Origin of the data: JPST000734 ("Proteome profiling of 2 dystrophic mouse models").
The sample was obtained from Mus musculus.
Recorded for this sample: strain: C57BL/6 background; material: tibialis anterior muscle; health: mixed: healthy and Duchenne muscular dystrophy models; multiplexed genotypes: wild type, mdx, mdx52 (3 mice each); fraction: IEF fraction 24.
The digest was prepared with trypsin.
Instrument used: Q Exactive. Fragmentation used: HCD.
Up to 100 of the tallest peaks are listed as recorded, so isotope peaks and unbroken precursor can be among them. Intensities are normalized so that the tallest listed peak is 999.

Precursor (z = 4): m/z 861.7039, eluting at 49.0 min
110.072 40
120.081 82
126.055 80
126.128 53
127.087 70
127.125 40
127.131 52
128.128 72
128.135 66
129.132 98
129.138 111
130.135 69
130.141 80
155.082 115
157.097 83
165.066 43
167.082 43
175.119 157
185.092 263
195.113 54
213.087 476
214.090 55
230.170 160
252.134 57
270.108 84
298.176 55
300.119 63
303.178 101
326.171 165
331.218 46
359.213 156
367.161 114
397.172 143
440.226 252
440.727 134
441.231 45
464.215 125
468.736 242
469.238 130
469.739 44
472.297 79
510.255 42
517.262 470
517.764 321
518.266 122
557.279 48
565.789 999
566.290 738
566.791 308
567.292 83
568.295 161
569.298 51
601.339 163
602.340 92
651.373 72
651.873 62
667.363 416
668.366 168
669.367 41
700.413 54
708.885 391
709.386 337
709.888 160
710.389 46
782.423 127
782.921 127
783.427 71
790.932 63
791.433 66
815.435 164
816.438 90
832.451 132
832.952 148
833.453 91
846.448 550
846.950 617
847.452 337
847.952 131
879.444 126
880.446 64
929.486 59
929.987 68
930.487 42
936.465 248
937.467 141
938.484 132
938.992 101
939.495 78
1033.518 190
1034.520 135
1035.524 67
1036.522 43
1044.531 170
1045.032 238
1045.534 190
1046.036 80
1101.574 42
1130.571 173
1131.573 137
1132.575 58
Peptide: (tmt)-EIEVDEK(tmt)DFQPSPDLIPPGPDVQHQR, 99%
PTMs: a TMT 6/10/11-plex tag on the N-terminus and a TMT 6/10/11-plex tag on K7
Elemental formula: C147[13C]8H241N37[15N]2O49
Calculated mass: 3442.7774 Da
Mass error: +2.6 ppm
Cleavages seen: 19 of 25
Source protein: Xin actin-binding repeat-containing protein 1 (Xirp1, O70373)
Species: Mus musculus
Observed mass: 3442.786 Da
What each peak is: H immonium 110.072, F immonium 120.081, reporter ion 126.128, internal PG-CO 127.087, reporter ion 127.125, reporter ion 127.131, reporter ion 128.128, reporter ion 128.135, reporter ion 129.132, reporter ion 129.138, reporter ion 130.135, reporter ion 130.141, internal PG 155.082, internal PS-CO 157.097, internal PS-H2O 167.082, y1 175.119, internal PS 185.092, internal PP 195.113, internal PD 213.087, internal PD M+1 214.090, tag ion 230.170, internal PPG 252.134, internal GPD 270.108, internal SPD 300.119, y2 303.178, internal PDL 326.171, a1 331.218, b1 359.213, internal PGPD 367.161, internal PSPD 397.172, y7++ 440.226, y7++ M+1 440.727, y7++ M+2 441.231, internal PPGPD 464.215, y8++ 468.736, y8++ M+1 469.238, y8++ M+2 469.739, b2 472.297, internal PSPDL 510.255, y9++ 517.262, y9++ M+1 517.764, y9++ M+2 518.266, y10-NH3++ 557.279, y10++ 565.789, y10++ M+1 566.290, y10++ M+2 566.791, y10++ M+3 567.292, y4 568.295, y4 M+1 569.298, b3 601.339, b3 M+1 602.340, b7++ 651.373, b7++ M+1 651.873, y5 667.363, y5 M+1 668.366, y5 M+2 669.367, b4 700.413, b8++ 708.885, b8++ M+1 709.386, b8++ M+2 709.888, b8++ M+3 710.389, b9++ 782.423, b9++ M+1 782.921, b9++ M+2 783.427, b5 815.435, b5 M+1 816.438, b10++ 846.448, b10++ M+1 846.950, b10++ M+2 847.452, b10++ M+3 847.952, y7 879.444, y7 M+1 880.446, b12-H2O++ 929.486, b12-H2O++ M+1 929.987, b12-H2O++ M+2 930.487, y8 936.465, y8 M+1 937.467, b12++ 938.484, b12++ M+1 938.992, b12++ M+2 939.495, y9 1033.518, y9 M+1 1034.520, y9 M+2 1035.524, y9 M+3 1036.522, b14++ 1044.531, b14++ M+1 1045.032, b14++ M+2 1045.534, b14++ M+3 1046.036, y10 1130.571, y10 M+1 1131.573, y10 M+2 1132.575